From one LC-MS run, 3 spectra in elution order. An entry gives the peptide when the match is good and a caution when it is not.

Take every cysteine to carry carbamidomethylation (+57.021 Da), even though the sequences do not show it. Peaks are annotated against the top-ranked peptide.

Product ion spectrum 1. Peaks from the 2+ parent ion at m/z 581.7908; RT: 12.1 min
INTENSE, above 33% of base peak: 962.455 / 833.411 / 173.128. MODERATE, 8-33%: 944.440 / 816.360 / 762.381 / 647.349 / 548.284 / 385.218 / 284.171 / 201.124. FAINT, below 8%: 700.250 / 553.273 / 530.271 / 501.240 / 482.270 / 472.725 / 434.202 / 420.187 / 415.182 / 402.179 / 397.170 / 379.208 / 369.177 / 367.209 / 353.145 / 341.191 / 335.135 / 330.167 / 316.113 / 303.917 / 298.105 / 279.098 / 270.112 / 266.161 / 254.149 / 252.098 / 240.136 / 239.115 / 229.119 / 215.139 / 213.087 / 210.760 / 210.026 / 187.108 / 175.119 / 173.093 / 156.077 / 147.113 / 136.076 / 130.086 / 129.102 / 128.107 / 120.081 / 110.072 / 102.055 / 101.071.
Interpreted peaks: y(1) +R at 175.119; y(6) at 762.381; y(7) +A at 833.411; y(8) +E at 962.455; b(2) +TV at 201.124; b(3) +E at 330.167; y(8)-18 at 944.440; y(8)-18^2+ at 472.725; a(2) at 173.128; int. VE at 229.119; int. AAQM at 402.179; immonium Q at 101.071; immonium E at 102.055
Sequence: TVEAAAQMWR - long shot, 30%

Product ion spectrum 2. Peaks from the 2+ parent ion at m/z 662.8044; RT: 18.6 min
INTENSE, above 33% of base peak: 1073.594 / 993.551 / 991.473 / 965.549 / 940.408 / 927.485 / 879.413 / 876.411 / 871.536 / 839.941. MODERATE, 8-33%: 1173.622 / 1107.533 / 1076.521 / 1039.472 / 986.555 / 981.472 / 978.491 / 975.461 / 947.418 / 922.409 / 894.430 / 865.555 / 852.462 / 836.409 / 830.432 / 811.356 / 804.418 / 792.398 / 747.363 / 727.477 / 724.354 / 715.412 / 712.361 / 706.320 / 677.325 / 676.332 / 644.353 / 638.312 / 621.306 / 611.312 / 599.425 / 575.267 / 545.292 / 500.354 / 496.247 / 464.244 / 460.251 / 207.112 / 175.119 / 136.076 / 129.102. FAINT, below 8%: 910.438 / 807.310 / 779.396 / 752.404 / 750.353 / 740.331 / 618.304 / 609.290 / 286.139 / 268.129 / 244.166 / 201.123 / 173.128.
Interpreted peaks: -
Sequence: no reliable match

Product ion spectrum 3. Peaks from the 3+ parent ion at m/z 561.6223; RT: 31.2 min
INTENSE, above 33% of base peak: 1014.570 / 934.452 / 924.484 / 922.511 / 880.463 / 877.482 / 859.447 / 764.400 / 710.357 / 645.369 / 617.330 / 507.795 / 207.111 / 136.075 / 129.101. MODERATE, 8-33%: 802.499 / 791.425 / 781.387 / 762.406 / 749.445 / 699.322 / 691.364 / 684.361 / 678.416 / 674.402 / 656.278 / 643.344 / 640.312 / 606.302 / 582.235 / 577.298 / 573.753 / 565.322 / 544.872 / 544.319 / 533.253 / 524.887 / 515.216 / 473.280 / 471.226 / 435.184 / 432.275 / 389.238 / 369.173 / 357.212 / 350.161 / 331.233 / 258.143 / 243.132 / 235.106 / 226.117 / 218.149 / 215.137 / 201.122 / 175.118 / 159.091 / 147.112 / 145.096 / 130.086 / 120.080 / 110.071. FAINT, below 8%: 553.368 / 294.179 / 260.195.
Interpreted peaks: y(1) +K at 147.112; y(2) +A at 218.149; y(3) +L at 331.233; y(4) +T at 432.275; y(6) +LE at 674.402; y(7) +K at 802.499; y(9) +PD at 1014.570; y(9)^2+ at 507.795; y(12)^2+ +GVD at 643.344; b(2) +YA at 235.106; y(1)-18 at 129.101; y(1)-17 at 130.086; y(2)-17 at 201.122; a(2) at 207.111; int. GVDP at 369.173; int. YGVD at 435.184; immonium Y at 136.075
Sequence: YAYGVDPDKLETLAK - near certain, 99%
Calculated monoisotopic mass: 1681.8563 Da | Share of listed intensity explained: 29%
Looks chimeric with: DKLFPMLEK [z=2] - b(3) at 357.212; y(3) at 389.238; y(5) at 617.330; y(6) at 764.400; y(7) at 877.482

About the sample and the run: Species of origin: Polytomella sp. SAG 198.80. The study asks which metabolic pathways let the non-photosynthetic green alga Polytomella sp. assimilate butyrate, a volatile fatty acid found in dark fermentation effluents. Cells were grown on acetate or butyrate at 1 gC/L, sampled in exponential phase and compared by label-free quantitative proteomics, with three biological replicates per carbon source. Sample details: strain: SAG 198.80; material: cells; medium: HAP medium with acetate (1 gC/L); time: exponential growth phase. Digestion: trypsin. The instrument used was Q Exactive HF.